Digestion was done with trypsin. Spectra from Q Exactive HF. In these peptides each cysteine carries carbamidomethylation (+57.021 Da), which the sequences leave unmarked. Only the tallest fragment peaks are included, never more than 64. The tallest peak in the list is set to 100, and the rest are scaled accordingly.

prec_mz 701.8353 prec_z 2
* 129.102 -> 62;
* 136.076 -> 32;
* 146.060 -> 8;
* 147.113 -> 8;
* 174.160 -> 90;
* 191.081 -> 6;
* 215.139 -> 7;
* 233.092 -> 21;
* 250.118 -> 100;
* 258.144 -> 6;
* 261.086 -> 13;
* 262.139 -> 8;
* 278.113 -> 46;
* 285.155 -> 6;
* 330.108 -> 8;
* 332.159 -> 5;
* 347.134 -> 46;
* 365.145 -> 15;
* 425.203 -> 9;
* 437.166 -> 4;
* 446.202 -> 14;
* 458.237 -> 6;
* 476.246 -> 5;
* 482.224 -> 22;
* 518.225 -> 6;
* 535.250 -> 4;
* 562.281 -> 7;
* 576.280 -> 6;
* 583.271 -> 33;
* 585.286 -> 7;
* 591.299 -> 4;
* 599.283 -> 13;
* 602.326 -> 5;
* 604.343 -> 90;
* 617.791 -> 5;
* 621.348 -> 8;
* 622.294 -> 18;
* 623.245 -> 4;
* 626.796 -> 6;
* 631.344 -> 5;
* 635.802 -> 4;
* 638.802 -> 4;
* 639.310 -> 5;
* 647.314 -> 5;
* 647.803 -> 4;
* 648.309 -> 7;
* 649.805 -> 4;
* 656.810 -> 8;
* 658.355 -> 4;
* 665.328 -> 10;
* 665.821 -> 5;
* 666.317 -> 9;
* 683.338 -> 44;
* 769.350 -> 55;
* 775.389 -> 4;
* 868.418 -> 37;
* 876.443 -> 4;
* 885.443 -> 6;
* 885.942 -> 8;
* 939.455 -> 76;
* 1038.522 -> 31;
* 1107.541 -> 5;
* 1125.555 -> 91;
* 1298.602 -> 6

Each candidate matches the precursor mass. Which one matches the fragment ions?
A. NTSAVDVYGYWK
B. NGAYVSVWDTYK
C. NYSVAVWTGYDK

NYSVAVWTGYDK, choice C. How many b and y ions does each candidate match? 1 for A, 1 for B and 13 for C.

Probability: 99%
Ions assigned: 147.113 y1, 262.139 y2, 425.203 y3, 482.224 y4, 583.271 y5, 769.350 y6, 868.418 y7, 939.455 y8, 1038.522 y9, 1125.555 y10, 278.113 b2, 365.145 b3, 535.250 b5, 129.102 y1-H2O, 1107.541 y10-H2O, 635.802 y11-H2O 2+, 261.086 b2-NH3, 347.134 b3-H2O, 446.202 b4-H2O, 518.225 b5-NH3, 250.118 a2, 258.144 int(SVA), 437.166 int(TGYD), 458.237 int(AVWT), 136.076 imm Y